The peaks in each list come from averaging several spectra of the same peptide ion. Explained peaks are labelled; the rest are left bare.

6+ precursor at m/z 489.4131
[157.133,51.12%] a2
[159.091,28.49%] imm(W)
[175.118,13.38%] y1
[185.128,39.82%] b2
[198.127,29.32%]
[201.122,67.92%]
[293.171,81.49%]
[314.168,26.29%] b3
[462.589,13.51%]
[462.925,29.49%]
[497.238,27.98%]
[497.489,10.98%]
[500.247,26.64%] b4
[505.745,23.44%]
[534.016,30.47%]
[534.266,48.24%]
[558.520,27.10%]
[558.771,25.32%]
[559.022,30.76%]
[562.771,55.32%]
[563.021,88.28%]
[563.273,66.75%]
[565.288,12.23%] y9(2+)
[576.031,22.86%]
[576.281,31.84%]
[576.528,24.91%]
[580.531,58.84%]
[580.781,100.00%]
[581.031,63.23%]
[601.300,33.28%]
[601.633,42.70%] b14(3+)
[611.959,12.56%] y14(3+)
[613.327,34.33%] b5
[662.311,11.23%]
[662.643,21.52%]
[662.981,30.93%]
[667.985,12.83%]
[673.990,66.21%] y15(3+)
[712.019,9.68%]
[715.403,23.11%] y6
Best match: ALEWLADIWW(+15.99)DDK(+15.99)KHYNPSLKDR
Confidence: 45%
Alternatives: ALEWLADIW(+15.99)WDDK(+15.99)KHYNPSLKDR - 40%; another sequence or form - 15%
These differ only in where the modification sits.

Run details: Fragmentation was done with HCD.